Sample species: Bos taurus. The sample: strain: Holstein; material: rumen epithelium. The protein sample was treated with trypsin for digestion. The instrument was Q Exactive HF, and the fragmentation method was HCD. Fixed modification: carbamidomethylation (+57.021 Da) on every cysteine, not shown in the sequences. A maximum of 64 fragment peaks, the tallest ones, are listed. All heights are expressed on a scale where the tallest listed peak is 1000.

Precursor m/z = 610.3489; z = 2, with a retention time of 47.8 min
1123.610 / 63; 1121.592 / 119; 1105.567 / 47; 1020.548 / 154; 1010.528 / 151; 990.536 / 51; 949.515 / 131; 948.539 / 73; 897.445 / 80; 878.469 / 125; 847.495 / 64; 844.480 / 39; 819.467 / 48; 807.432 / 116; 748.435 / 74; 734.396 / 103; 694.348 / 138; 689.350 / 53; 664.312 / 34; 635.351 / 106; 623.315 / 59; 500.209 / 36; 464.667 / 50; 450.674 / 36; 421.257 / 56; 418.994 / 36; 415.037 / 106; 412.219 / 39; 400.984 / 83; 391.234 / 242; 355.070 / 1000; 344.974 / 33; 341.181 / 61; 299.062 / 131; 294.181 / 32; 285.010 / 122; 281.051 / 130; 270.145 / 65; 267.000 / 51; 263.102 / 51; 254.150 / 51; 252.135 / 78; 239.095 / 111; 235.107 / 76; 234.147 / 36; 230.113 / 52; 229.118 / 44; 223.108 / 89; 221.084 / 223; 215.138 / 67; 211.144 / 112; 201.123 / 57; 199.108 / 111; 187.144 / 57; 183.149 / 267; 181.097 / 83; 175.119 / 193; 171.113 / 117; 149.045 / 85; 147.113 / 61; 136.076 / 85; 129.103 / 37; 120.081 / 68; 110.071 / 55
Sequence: ASLTLETIPFK
Estimated probability: 90%
Modifications: none; Theoretical neutral mass: 1218.6860 Da; Error: -2.2 ppm; From protein: Protein-glutamine gamma-glutamyltransferase 5 (TGM5, A0AAA9TKV1); Organism: Bos taurus
Ion assignments:
mz,ion
391.234,y(3)+
948.539,y(8)+
120.081,F immonium
847.495,y(7)+
147.113,y(1)+
254.150,b(3)-H2O+
129.103,y(1)-H2O+
294.181,y(2)+